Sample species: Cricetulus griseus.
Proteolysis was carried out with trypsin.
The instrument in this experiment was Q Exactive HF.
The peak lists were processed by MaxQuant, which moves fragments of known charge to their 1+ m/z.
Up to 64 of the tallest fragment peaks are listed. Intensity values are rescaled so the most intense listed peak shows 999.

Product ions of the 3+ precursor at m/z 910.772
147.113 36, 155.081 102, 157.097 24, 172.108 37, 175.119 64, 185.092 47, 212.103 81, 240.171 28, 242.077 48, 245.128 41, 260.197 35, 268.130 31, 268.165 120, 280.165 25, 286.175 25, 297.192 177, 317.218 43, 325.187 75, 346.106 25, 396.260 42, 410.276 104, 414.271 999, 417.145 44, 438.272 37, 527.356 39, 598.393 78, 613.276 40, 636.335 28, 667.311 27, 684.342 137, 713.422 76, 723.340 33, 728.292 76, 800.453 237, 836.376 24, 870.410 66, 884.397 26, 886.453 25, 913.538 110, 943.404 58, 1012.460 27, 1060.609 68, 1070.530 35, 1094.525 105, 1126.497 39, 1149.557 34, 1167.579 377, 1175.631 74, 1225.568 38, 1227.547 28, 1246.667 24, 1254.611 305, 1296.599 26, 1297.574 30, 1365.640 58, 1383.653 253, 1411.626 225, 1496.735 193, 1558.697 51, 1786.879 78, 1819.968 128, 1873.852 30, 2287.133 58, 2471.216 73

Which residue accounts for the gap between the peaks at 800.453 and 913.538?
A residue mass of 113.084, that of leucine or isoleucine (L/I), matches the observed gap of 113.085.

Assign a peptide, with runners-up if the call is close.
GSDPSTNQRPPSEMADFLSDAIPGLK
Estimated confidence: high

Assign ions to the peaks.
  147.113 y1
  242.077 b3-H2O
  260.197 y2
  268.165 IPG internal
  317.218 y3
  396.260 y4-H2O
  414.271 y4
  527.356 y5
  598.393 y6
  684.342 PSTNQR internal
  713.422 y7
  800.453 y8
  913.538 y9
  1060.609 y10
  1175.631 y11
  1227.547 b24-NH3++
  1246.667 y12
  2287.133 y21
  2471.216 y23

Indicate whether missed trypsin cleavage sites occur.
Zero missed sites.

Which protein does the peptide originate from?
TBC1 domain family member 15 (Tbc1d15, A0A8C2MJC3), residues 246 to 271.